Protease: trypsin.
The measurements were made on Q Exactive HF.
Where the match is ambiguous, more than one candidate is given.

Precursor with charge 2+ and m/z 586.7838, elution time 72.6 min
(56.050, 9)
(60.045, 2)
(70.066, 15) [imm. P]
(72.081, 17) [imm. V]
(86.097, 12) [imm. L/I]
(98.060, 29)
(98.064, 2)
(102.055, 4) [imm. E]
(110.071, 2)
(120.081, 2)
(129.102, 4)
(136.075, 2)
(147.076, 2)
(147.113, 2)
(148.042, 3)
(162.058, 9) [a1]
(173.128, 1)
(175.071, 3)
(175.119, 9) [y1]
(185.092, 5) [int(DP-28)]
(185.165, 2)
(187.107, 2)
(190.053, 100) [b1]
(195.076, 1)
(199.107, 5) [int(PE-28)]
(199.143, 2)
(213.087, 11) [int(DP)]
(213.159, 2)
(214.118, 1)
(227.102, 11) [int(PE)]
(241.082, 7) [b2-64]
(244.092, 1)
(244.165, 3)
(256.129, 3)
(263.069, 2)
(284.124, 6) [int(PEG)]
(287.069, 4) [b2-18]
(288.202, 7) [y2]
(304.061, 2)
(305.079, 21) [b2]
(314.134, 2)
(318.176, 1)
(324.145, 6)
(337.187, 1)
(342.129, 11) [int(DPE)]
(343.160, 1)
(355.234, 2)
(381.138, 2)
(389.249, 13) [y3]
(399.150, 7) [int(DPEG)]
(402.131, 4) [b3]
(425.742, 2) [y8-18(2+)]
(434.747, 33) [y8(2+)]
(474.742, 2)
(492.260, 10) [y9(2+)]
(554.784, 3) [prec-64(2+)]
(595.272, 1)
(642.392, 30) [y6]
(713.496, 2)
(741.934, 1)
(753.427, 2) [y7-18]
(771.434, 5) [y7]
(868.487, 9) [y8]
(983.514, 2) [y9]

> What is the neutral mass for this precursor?
In daltons, 1171.553, from (m/z − 1.00728) × 2.

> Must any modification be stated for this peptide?
Yes. The peptide carries the following: acetylation on the N-terminus and oxidation on M1.

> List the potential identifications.
* [+42.0106]-M[+15.9949]DPEGPVTLR | 0.99

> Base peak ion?
Ion b1 is the peak at m/z 190.053: the first residue (M), charge 1+.

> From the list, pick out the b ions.
b1, b2 and b3.